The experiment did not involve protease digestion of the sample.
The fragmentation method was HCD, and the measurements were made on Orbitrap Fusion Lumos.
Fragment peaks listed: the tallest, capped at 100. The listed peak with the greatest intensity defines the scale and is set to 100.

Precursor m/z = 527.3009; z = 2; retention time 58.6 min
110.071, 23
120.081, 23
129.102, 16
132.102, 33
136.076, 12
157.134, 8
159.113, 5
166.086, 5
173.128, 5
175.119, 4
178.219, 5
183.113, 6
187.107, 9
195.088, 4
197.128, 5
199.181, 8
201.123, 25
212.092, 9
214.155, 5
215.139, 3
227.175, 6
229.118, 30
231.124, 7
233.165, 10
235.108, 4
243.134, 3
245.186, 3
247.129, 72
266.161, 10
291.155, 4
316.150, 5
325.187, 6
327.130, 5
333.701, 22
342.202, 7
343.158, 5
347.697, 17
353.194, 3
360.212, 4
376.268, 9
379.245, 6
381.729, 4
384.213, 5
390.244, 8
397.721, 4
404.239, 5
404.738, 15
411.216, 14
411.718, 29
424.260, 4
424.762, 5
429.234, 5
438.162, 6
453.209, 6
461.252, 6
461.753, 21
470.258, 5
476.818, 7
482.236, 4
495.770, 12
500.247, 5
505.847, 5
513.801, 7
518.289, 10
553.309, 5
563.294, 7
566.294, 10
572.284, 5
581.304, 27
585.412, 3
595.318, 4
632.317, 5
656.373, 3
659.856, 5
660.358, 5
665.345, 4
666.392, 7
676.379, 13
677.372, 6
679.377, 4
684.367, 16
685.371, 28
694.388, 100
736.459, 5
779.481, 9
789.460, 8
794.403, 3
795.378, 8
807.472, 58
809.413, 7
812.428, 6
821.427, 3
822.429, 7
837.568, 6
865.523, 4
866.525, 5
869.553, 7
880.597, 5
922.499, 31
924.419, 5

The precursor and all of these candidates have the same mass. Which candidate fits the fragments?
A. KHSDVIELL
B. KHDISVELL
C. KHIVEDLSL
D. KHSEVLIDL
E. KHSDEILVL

Best fit: D

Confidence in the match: 99%
Interpreted peaks: 132.102 y1 +L; 247.129 y2 +D; 360.212 y3 +I; 266.161 b2 +KH; 353.194 b3 +S; 482.236 b4 +E; 581.304 b5 +V; 291.155 b5(2+); 694.388 b6 +L; 347.697 b6(2+); 807.472 b7 +I; 404.239 b7(2+); 922.499 b8 +D; 461.753 b8(2+); 229.118 y2-H2O; 342.202 y3-H2O; 563.294 b5-H2O; 676.379 b6-H2O; 789.460 b7-H2O; 553.309 a5; 666.392 a6; 779.481 a7; 199.181 internal-LI-CO; 227.175 internal-LI; 316.150 internal-SEV; 429.234 internal-SEVL; 453.209 internal-HSEV; 110.071 imm H